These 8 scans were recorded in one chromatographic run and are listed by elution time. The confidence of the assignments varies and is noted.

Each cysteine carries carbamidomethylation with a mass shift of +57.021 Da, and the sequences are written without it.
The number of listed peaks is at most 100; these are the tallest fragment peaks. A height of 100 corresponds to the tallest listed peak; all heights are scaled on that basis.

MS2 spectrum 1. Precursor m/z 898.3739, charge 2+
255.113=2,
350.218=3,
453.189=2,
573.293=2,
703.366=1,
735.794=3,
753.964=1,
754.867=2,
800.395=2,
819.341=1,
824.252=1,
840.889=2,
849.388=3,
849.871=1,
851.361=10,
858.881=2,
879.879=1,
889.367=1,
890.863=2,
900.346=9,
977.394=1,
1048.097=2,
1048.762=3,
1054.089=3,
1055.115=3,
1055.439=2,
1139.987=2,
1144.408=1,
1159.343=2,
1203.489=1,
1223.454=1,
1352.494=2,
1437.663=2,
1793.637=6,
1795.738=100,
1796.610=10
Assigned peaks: 350.218 [b3], 573.293 [y5], 819.341 [b7], 849.388 [precursor-H3PO4^2], 889.367 [precursor-H2O^2], 977.394 [y9], 1144.408 [y10], 1223.454 [b11], 1352.494 [b12], 1795.738 [precursor]
Proposed peptides:
* IHVQSSS(+79.97)DSSDEPAEK	moderate
* IHVQS(+79.97)SSDSSDEPAEK	very low
* IHVQSS(+79.97)SDSSDEPAEK	very low

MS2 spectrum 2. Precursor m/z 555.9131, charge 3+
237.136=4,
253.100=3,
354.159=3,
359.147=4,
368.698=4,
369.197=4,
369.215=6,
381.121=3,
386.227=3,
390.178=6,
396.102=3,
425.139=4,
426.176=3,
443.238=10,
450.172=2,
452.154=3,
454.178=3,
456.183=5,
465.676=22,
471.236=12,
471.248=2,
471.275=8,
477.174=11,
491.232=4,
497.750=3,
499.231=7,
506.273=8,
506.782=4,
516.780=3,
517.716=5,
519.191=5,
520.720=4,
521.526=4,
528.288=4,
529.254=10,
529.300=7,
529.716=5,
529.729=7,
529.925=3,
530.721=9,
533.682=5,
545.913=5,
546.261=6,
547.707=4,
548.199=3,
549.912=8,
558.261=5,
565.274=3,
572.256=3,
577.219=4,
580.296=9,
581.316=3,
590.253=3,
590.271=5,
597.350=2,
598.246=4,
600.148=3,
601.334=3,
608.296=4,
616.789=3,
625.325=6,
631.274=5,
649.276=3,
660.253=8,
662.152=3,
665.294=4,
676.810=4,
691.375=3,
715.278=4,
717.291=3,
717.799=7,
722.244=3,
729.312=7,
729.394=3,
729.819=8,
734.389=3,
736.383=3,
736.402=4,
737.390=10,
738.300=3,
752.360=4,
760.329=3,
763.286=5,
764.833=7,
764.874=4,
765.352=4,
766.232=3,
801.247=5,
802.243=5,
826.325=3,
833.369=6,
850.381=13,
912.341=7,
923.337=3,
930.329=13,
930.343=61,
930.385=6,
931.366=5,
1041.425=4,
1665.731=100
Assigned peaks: 354.159 [b3-H2O], 368.698 [b6^2], 443.238 [a4], 465.676 [y6^2], 471.236 [b4], 477.174 [y3], 520.720 [y7-H2O^2], 528.288 [int. YVHK], 529.716 [y7^2], 529.729 [b8-H2O^2], 549.912 [precursor-H2O^3], 572.256 [y4-H2O], 580.296 [a5], 590.253 [y4], 598.246 [y8^2], 600.148 [int. Y(+79.97)LY(+79.97)], 608.296 [b5], 729.312 [y10^2], 729.819 [y10^2 isotope], 736.383 [b6], 764.833 [y11^2], 912.341 [y6-H2O], 930.343 [y6], 1041.425 [y7-NH3]
Proposed peptides:
* HAYVHKPY(+79.97)LY(+79.97)SK	very high

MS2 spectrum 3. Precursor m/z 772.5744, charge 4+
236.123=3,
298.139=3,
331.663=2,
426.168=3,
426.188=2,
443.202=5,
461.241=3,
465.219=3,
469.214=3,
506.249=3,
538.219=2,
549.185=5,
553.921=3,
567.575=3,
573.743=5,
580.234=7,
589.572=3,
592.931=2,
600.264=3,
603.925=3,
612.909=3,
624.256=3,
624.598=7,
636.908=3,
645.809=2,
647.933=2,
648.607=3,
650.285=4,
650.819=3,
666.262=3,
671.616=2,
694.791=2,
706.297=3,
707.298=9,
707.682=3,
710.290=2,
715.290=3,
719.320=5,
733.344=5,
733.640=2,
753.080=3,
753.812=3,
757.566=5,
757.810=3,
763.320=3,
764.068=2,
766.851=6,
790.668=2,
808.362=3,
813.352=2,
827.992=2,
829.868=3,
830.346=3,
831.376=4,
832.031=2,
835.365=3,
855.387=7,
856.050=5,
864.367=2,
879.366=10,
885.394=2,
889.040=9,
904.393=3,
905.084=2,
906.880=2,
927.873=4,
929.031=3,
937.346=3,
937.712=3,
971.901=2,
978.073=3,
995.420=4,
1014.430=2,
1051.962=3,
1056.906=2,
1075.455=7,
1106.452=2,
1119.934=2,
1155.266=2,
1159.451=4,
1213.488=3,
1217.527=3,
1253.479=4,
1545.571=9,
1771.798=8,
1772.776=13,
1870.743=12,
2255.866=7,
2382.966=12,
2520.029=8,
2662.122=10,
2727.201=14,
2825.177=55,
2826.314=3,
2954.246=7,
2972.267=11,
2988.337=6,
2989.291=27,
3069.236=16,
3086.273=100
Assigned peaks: 331.663 [y5^2], 426.168 [b3], 443.202 [int. YAAH], 538.219 [b10^2], 573.743 [b11^2], 600.264 [b12-H2O^2], 624.256 [y16^3], 647.933 [y17^3], 671.616 [y18^3], 694.791 [b14^2], 733.344 [y6], 733.640 [y20^3], 766.851 [y13^2], 829.868 [y15-H3PO4^2], 864.367 [y24^3], 929.031 [b26^3], 1075.455 [b10], 1119.934 [b21-NH3^2], 1213.488 [b23^2], 1217.527 [b12], 1772.776 [y16-H3PO4], 1870.743 [y16], 2255.866 [b21], 2382.966 [y22], 2520.029 [y23], 2662.122 [y25], 2727.201 [y26-H3PO4], 2825.177 [y26], 2954.246 [y27-H2O], 2972.267 [y27]
Proposed peptides:
* DFYAAHPSADAANGS(+79.97)NEDRGEVADEDKR	very high

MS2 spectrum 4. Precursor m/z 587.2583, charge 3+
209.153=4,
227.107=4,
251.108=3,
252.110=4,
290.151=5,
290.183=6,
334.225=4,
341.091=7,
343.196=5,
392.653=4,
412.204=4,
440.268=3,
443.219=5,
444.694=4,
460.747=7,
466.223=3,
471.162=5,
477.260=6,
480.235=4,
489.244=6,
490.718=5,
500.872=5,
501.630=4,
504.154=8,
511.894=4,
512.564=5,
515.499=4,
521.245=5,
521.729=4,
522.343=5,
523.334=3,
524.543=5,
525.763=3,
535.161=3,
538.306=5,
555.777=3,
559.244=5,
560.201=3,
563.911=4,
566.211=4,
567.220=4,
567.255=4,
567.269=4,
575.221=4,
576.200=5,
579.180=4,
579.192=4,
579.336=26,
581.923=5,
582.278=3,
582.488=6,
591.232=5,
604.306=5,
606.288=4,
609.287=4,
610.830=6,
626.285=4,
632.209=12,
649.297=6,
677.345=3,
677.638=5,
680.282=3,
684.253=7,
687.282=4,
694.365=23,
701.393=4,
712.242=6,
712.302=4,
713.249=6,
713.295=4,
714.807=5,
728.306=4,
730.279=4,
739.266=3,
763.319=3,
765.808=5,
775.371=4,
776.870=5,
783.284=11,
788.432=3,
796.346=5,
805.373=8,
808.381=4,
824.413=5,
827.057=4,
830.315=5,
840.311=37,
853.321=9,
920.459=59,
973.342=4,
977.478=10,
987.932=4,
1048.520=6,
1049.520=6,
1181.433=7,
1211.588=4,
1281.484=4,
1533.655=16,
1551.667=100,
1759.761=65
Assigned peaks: 341.091 [int. PY(+79.97)], 412.204 [y7^2], 480.235 [y9-H2O^2], 489.244 [y9^2], 504.154 [int. PY(+79.97)Y], 535.161 [int. Y(+79.97)YAG], 579.336 [y5], 606.288 [y11^2], 632.209 [int. PY(+79.97)YAG], 677.345 [y6-NH3], 684.253 [a5], 694.365 [y6], 712.242 [b5], 783.284 [b6], 840.311 [b7], 920.459 [y8], 977.478 [y9], 1048.520 [y10], 1049.520 [y10 isotope], 1181.433 [b10], 1211.588 [y11], 1533.655 [y13-H2O], 1551.667 [y13], 1759.761 [precursor]
Proposed peptides:
* AHPY(+79.97)YAGPEDGPHLR	high
* AHPYY(+79.97)AGPEDGPHLR	very low

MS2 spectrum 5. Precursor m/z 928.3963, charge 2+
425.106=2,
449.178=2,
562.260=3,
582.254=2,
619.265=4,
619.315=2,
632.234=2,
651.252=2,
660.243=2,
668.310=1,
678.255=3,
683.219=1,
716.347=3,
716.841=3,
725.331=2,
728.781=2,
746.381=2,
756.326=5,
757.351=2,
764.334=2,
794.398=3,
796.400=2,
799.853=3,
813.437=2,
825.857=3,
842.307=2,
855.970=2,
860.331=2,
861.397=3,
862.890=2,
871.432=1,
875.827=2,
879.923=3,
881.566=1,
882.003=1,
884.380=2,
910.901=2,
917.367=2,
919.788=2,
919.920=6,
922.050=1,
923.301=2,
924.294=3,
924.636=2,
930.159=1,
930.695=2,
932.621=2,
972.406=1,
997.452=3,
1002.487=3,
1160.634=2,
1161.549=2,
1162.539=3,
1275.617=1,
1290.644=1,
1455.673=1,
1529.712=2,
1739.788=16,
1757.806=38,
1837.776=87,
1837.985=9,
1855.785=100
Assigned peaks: 425.106 [b3], 619.265 [y5], 678.255 [b6-H2O], 716.347 [y12^2], 756.326 [y6], 799.853 [y13^2], 842.307 [b7-NH3], 884.380 [y7], 972.406 [b8], 997.452 [y8], 1002.487 [b9-H3PO4], 1855.785 [precursor]
Proposed peptides:
* EQS(+79.97)GTIYLQHADEER	high

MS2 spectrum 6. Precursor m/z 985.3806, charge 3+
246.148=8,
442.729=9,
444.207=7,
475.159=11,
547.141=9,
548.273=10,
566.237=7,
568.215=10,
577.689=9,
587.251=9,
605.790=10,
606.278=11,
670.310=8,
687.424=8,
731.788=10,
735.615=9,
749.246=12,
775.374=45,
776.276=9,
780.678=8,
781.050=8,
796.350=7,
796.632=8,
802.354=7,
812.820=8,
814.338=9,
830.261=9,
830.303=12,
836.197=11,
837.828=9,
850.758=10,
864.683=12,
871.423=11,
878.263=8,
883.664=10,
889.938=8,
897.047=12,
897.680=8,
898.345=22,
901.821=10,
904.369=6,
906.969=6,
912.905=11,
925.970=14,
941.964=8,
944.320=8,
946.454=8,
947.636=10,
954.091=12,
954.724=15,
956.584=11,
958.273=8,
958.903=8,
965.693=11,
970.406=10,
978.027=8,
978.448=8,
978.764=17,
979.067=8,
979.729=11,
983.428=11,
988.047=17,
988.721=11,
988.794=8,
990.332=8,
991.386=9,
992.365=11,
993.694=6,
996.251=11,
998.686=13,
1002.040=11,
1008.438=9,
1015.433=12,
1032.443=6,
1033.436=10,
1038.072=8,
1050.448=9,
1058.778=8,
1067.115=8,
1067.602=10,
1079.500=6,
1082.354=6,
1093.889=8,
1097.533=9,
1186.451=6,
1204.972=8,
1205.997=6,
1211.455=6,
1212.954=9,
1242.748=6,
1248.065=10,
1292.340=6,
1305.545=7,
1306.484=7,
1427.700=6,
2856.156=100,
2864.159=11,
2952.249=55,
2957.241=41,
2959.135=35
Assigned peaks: 548.273 [y9^2], 605.790 [y10^2], 670.310 [y11^2], 775.374 [y13^2]
Proposed peptides:
* T(+79.97)Y(+79.97)SDTDSCSDIPLEDPDRPVHCSK	very low
* T(+79.97)YSDTDS(+79.97)CSDIPLEDPDRPVHCSK	very low
* T(+79.97)YSDTDSCS(+79.97)DIPLEDPDRPVHCSK	very low
* TY(+79.97)SDTDS(+79.97)CSDIPLEDPDRPVHCSK	very low

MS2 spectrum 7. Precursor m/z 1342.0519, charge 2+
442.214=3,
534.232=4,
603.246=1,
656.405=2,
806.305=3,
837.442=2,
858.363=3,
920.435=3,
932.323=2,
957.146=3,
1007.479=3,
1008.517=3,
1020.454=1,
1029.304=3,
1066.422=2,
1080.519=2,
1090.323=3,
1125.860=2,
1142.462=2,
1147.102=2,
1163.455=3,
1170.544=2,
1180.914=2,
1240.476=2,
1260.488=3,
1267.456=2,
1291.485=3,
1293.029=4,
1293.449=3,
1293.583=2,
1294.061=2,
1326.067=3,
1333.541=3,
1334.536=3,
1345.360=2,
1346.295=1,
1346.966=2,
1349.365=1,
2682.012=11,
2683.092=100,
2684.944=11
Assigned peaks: 858.363 [b9-H3PO4], 920.435 [y9], 1007.479 [y10], 1020.454 [y18-H3PO4^2], 1170.544 [y11], 1333.541 [precursor-NH3^2], 2683.092 [precursor]
Proposed peptides:
* NASSVSQDS(+79.97)WEQNYSPGEGFQSAK	very low
* NASSVS(+79.97)QDSWEQNYSPGEGFQSAK	very low
* NASS(+79.97)VSQDSWEQNYSPGEGFQSAK	very low
* NAS(+79.97)SVSQDSWEQNYSPGEGFQSAK	very low

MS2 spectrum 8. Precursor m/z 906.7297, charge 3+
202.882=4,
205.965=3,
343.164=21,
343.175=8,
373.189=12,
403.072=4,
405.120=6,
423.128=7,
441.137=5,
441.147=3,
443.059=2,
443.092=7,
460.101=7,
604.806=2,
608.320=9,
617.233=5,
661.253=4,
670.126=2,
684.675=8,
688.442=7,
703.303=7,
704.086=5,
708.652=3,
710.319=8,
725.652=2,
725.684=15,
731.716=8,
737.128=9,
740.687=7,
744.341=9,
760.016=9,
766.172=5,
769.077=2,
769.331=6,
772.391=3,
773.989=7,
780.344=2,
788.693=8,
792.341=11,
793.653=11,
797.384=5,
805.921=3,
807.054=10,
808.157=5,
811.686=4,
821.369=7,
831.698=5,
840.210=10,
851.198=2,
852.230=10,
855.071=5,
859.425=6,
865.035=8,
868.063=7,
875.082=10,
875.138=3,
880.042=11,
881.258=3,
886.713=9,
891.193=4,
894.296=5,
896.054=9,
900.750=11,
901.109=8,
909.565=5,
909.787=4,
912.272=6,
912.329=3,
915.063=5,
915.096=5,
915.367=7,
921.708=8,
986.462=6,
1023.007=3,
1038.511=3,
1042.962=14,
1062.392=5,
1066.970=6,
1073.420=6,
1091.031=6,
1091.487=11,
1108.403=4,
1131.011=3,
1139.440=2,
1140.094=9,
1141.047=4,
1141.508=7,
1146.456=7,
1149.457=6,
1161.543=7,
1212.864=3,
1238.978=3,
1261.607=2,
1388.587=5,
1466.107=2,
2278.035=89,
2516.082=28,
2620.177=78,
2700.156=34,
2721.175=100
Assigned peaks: 343.164 [b4-H3PO4], 423.128 [b4-H2O], 441.137 [b4], 617.233 [b6-H2O], 772.391 [y6], 859.425 [y7], 1038.511 [b11-H3PO4], 1091.487 [b19-H2O^2], 1131.011 [y19-NH3^2], 2278.035 [y19]
Proposed peptides:
* T(+79.97)TGTPPDSSLVTY(+79.97)ELHSRPEQDK	very low
* TT(+79.97)GTPPDSSLVTY(+79.97)ELHSRPEQDK	very low
* TTGT(+79.97)PPDSSLVTY(+79.97)ELHSRPEQDK	very low

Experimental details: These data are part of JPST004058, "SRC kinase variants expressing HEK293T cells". The sample was taken from Homo sapiens. The sample: strain: HEK293T; material: cell lysate; extract: TiO2 phosphopeptide enrichment. The protease here was trypsin.